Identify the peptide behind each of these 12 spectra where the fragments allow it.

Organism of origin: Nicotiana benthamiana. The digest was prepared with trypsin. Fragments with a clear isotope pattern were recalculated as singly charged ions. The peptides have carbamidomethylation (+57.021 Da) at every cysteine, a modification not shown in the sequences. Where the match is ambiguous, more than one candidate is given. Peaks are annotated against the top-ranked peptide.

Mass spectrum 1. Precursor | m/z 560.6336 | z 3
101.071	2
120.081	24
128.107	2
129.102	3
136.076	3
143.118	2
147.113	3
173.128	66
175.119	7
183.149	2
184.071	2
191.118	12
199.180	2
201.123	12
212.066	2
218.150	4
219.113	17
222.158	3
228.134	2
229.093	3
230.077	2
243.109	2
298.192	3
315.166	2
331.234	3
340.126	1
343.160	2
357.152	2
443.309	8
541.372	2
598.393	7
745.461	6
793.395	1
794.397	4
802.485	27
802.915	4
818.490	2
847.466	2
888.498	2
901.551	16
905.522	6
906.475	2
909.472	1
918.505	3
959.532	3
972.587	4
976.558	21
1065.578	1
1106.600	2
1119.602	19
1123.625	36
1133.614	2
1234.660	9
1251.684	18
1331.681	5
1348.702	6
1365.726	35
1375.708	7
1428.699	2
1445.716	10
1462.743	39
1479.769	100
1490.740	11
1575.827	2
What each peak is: no ion series assigned
Peptide: unknown

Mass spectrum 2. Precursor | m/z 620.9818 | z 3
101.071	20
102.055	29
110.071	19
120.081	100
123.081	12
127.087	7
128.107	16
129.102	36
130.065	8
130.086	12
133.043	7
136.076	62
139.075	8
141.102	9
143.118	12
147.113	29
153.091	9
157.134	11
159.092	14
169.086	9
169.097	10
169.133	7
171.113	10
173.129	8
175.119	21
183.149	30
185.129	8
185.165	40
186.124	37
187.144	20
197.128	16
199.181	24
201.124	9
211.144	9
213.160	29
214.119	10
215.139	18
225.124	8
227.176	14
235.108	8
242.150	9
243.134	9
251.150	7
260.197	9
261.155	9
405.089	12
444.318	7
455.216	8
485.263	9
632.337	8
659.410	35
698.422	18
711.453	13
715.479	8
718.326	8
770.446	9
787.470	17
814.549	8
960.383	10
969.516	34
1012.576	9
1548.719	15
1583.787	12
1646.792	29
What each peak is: no ion series assigned
Peptide: no peptide assigned

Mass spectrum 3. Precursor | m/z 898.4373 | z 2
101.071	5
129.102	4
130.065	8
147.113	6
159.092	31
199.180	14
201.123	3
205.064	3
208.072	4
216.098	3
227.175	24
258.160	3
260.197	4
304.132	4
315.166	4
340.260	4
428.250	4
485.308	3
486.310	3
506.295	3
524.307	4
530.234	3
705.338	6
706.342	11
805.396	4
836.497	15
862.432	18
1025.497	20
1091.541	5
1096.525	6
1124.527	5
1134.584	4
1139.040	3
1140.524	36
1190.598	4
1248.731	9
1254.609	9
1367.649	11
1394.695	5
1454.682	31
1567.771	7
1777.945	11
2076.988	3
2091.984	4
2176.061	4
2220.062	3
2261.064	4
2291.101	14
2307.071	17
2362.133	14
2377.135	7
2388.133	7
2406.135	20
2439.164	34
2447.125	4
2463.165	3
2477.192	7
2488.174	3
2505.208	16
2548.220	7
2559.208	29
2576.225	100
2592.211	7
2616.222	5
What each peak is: no ion series assigned
Peptide: unidentified

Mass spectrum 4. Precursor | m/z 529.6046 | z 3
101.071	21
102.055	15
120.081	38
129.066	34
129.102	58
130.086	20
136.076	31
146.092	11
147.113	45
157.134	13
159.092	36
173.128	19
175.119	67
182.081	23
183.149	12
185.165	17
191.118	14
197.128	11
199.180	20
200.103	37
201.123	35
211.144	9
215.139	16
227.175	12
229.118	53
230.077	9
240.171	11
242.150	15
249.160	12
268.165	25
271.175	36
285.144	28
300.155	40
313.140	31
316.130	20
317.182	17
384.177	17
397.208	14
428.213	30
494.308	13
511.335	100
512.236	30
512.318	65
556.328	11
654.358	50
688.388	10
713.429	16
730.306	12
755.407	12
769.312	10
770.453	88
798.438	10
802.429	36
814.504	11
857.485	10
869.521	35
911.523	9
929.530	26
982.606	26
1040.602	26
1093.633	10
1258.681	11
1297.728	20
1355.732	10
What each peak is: y1 at 147.113 | y7 at 713.429 | y8 at 770.453 | y9 at 869.521 | y10 at 982.606 | y11^2+ at 556.328 | y12 at 1297.728 | y1-H2O at 129.102 | y1-NH3 at 130.086 | y11-H2O at 1093.633 | a1 at 102.055 | immonium Q at 101.071 | immonium W at 159.092
Peptide: ECWELVGGGQKPVK
Confidence: 0.99

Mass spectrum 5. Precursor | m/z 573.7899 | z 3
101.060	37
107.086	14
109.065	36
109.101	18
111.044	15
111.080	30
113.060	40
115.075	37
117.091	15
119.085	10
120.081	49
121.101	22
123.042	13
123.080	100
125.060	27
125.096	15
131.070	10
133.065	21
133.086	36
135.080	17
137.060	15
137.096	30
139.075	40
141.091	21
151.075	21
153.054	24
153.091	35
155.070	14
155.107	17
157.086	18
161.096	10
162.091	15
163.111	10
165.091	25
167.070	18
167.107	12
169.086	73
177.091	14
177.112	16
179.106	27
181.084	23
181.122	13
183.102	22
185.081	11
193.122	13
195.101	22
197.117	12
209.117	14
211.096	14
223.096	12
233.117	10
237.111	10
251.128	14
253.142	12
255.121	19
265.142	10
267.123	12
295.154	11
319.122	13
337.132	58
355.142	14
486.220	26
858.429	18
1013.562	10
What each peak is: no ion series assigned
Peptide: not identified

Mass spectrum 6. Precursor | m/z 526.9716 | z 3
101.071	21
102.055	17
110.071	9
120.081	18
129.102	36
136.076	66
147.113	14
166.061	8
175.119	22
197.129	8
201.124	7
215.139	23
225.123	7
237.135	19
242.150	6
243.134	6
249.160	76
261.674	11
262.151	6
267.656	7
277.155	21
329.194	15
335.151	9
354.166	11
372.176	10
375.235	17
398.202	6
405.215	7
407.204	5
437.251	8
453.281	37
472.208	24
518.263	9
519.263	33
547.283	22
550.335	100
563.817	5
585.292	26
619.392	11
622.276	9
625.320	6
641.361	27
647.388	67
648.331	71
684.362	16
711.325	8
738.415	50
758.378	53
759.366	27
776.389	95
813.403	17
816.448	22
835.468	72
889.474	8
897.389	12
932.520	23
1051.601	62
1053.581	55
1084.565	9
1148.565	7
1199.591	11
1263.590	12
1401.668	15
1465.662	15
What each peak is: y1 at 147.113 | y6 at 641.361 | y7 at 738.415 | y8 at 835.468 | y9 at 932.520 | y11^2+ at 563.817 | b4 at 453.281 | b5 at 550.335 | b6 at 647.388 | y1-H2O at 129.102 | y2-NH3 at 201.124 | a6 at 619.392 | int(PQTA) at 398.202 | immonium Q at 101.071
Peptide: NKPLPPPPPPPQTAK
Confidence: 0.99

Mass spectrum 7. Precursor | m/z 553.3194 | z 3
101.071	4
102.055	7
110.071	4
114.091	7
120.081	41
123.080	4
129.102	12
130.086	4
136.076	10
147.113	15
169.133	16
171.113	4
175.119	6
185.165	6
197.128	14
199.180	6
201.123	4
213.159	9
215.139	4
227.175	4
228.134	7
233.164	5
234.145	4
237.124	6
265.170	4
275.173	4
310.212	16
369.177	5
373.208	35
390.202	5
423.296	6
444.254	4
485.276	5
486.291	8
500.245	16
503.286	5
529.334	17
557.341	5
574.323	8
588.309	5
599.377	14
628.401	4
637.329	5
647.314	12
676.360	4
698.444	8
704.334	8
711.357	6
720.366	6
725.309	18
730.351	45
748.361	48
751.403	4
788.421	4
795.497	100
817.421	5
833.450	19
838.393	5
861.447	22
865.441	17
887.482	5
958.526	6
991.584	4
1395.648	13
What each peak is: no ion series assigned
Peptide: no peptide assigned

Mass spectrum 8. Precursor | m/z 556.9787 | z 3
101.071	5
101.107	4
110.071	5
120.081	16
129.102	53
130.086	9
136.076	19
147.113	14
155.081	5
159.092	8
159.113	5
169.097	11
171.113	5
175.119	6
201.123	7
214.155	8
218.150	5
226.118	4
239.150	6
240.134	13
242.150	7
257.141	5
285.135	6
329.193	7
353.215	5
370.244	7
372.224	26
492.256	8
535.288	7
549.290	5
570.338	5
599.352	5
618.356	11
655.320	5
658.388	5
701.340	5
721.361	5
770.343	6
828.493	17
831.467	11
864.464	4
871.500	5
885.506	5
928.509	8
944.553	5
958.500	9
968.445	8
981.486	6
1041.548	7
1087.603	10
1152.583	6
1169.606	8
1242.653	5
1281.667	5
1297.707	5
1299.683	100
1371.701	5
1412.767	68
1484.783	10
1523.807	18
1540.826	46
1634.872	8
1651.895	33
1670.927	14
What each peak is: no ion series assigned
Peptide: unknown

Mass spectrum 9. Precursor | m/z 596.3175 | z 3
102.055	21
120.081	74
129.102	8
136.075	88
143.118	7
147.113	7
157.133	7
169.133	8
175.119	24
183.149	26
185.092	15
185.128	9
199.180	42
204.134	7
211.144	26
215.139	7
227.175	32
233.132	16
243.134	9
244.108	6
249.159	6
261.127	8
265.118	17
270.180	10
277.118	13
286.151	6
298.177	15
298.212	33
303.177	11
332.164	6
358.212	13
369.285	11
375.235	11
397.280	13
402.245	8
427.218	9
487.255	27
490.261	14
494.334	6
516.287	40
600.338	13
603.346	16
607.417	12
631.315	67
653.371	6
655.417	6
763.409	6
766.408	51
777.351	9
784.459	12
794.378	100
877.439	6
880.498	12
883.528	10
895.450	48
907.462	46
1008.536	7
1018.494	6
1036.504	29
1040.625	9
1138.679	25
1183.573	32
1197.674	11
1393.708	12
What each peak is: no ion series assigned
Peptide: not identified

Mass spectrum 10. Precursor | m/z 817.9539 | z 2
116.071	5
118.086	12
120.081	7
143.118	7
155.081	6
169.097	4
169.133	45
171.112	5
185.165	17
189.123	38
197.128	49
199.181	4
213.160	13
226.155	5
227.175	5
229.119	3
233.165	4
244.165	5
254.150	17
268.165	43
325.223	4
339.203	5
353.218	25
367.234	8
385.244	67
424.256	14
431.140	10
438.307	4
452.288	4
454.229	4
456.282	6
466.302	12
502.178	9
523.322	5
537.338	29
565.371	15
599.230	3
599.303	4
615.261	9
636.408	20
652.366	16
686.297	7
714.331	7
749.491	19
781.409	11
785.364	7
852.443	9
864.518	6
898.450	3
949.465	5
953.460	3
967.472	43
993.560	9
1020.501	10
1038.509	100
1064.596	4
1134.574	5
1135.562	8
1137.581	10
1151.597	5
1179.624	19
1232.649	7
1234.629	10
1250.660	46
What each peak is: no ion series assigned
Peptide: no reliable match

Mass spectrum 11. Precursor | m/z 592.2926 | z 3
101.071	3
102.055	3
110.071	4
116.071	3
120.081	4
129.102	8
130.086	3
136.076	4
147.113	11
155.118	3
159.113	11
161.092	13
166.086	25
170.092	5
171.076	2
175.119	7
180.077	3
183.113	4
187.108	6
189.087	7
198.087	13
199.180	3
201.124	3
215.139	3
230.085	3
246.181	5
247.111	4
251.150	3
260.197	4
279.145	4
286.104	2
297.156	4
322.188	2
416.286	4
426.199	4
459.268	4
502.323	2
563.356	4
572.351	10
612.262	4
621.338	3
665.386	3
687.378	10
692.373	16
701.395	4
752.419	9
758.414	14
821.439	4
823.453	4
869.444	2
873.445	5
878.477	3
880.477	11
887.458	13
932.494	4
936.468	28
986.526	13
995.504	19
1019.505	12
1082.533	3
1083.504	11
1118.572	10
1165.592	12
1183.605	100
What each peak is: no ion series assigned
Peptide: no confident match

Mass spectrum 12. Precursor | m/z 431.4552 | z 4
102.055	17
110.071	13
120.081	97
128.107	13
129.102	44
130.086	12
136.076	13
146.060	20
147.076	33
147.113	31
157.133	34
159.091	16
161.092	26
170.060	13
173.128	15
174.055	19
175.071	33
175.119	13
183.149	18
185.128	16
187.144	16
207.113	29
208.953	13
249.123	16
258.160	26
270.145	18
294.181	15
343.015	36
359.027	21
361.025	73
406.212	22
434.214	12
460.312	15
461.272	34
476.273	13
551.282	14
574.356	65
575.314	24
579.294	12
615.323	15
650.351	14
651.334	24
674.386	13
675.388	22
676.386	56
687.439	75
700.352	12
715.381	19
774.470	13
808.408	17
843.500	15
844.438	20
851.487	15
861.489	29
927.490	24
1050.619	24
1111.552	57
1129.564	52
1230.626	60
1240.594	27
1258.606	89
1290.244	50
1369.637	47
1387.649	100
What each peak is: no ion series assigned
Peptide: unassigned